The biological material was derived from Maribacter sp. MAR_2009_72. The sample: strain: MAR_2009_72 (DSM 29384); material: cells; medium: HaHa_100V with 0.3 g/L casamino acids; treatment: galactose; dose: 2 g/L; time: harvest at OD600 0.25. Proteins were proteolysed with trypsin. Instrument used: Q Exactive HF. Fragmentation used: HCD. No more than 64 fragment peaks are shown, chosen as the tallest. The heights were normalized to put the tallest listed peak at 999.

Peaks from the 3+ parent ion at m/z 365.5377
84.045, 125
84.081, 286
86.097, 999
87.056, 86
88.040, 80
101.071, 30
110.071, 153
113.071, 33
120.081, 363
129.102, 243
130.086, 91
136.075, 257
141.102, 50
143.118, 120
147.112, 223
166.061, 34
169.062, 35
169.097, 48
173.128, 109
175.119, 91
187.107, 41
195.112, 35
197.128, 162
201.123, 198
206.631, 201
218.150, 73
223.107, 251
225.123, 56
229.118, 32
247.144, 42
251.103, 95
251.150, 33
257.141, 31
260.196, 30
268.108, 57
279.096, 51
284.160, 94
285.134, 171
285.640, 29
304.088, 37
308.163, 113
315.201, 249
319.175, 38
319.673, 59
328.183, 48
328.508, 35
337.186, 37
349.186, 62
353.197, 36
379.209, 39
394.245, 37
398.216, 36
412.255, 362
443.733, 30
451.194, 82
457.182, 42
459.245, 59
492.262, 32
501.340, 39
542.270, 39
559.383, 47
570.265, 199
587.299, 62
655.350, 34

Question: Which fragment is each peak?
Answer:
147.112	y1+
218.150	y2+
315.201	y3+
412.255	y4+
206.631	y4++
285.134	b2+
398.216	b3+
570.265	b5+
285.640	b5++
129.102	y1-H2O+
130.086	y1-NH3+
201.123	y2-NH3+
394.245	y4-H2O+
257.141	a2+
542.270	a5+
141.102	internal PA-CO
169.097	internal PA
195.112	internal PP
229.118	internal LD
251.150	internal HL
84.081	Imm-K-NH3
86.097	Imm-L/I
88.040	Imm-D
110.071	Imm-H
120.081	Imm-F

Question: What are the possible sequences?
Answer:
- FHLDGIPPAK (high, 99%)

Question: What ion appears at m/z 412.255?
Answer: Ion: y4+. m/z: 412.255. Corresponds to the last 4 residues (PPAK), charge 1+.

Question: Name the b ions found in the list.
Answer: b2, b3 and b5.

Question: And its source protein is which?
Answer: Chaperone protein DnaK (dnaK, A0A1H4QIP0, Maribacter dokdonensis), residues 451 to 460.

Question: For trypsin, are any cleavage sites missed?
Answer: There are none.